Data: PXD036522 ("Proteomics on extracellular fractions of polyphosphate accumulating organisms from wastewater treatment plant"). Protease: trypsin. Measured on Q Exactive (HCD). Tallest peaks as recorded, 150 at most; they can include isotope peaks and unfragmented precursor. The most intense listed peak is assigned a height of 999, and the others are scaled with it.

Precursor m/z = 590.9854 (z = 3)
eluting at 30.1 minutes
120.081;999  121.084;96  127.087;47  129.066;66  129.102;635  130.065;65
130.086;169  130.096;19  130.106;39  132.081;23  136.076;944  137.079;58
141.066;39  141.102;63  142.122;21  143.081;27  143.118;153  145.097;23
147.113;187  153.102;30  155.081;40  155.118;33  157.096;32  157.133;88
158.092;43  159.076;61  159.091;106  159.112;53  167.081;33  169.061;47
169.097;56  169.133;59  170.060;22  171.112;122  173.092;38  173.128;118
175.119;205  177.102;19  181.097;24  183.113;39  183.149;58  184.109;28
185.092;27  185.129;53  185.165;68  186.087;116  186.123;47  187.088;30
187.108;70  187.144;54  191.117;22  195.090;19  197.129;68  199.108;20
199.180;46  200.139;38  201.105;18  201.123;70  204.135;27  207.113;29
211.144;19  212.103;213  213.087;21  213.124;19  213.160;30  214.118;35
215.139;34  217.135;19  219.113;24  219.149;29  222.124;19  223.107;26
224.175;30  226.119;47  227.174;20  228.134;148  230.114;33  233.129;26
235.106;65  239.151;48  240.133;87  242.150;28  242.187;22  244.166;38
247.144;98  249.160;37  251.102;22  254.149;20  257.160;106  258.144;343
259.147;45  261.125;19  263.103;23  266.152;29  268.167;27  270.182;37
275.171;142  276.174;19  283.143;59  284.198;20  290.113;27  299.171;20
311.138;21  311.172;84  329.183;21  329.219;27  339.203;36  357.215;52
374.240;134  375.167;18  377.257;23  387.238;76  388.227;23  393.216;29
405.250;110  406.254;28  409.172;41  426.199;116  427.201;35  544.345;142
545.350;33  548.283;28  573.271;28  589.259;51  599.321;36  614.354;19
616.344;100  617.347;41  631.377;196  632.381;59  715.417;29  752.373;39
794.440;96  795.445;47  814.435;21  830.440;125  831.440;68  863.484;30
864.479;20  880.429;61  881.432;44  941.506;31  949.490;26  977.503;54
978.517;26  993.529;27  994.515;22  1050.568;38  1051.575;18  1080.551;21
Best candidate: KLYPNVDFYSGIVQK
ID confidence: 99%
Chemical formula: C84H127N19O23
Calculated monoisotopic mass: 1769.9352 Da
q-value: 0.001
Precursor neutral mass: 1769.934 Da
Order not fixed by the main ion series: P4-N5
Assigned peaks: 120.081 -> Imm-F | 121.084 -> Imm-F 13C | 129.102 -> y1-H2O | 130.086 -> y1-NH3 | 136.076 -> Imm-Y | 137.079 -> Imm-Y 13C | 143.118 -> internal GI-CO | 147.113 -> y1 | 171.112 -> internal GI | 184.109 -> internal PN-CO | 185.165 -> internal IV-CO | 186.123 -> internal NV-CO | 200.139 -> internal VQ-CO | 212.103 -> internal PN | 213.160 -> internal IV | 214.118 -> internal NV | 223.107 -> internal YS-CO | 224.175 -> b2-H2O | 228.134 -> internal VQ | 233.129 -> internal YP-CO | 235.106 -> internal DF-CO | 242.187 -> b2 | 244.166 -> y4++ | 251.102 -> internal YS | 257.160 -> y2-H2O | 258.144 -> y2-NH3 | 259.147 -> y2-NH3 13C | 261.125 -> internal YP | 263.103 -> internal DF | 270.182 -> internal GIV | 275.171 -> y2 | 276.174 -> y2 13C | 283.143 -> internal FY-CO | 311.138 -> internal FY | 311.172 -> internal PNV | 357.215 -> y3-NH3 | 374.240 -> y3 | 375.167 -> internal YPN | 377.257 -> a3 | 387.238 -> b3-H2O | 388.227 -> b3-NH3 | 405.250 -> b3 | 406.254 -> b3 13C | 426.199 -> internal PNVD | 427.201 -> internal PNVD 13C | 544.345 -> y5 | 545.350 -> y5 13C | 548.283 -> y14+++ | 573.271 -> internal PNVDF | 599.321 -> b5-NH3 | 614.354 -> y6-NH3 | 616.344 -> b5 | 617.347 -> b5 13C | 631.377 -> y6 | 632.381 -> y6 13C | 715.417 -> b6 | 794.440 -> y7 | 795.445 -> y7 13C | 830.440 -> b7 | 831.440 -> b7 13C | 941.506 -> y8 | 977.503 -> b8